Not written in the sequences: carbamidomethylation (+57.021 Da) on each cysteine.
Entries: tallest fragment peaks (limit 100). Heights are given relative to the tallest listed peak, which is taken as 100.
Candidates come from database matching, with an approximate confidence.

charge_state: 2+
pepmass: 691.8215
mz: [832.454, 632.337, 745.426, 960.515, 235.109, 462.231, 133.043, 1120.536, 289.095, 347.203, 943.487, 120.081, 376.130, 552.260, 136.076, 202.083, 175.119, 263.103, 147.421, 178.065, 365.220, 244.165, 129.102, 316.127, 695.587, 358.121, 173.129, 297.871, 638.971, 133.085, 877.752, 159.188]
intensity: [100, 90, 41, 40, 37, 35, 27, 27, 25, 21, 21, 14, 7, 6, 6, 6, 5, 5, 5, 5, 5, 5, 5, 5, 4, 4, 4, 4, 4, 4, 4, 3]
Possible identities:
* DFCQSLGIDATR (confident, 99%)
PTMs: only the fixed ones
Calculated monoisotopic mass: 1381.6296 Da
Precursor mass error: -0.8 ppm
Matched intensity: 88%
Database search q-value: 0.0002
Organism: Trichoplusia ni
Precursor neutral mass: 1381.628 Da
Order not fixed by the main ion series: D1-F2, G7-I8, A10-T11
Annotated peaks: {"120.081": "Imm-F", "133.043": "Imm-C(cam)", "175.119": "y(1)", "235.109": "a(2)", "263.103": "b(2)", "289.095": "internal CQ", "347.203": "y(3)", "358.121": "internal CQS-18", "376.130": "internal CQS", "462.231": "y(4)", "552.260": "y(10)-17^2", "632.337": "y(6)", "745.426": "y(7)", "832.454": "y(8)", "943.487": "y(9)-17", "960.515": "y(9)", "1120.536": "y(10)"}

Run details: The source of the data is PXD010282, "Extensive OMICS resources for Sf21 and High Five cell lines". Species listed for the study: Spodoptera frugiperda and Trichoplusia ni. Recorded for this sample: strain: High Five; material: cells; extract: tryptic peptides, high pH reversed-phase prefractionated; method: MaxQuant Andromeda peak list, HCD FTMS. The proteins underwent trypsin digestion. Where isotope peaks gave a fragment's charge, it was converted to its singly charged m/z.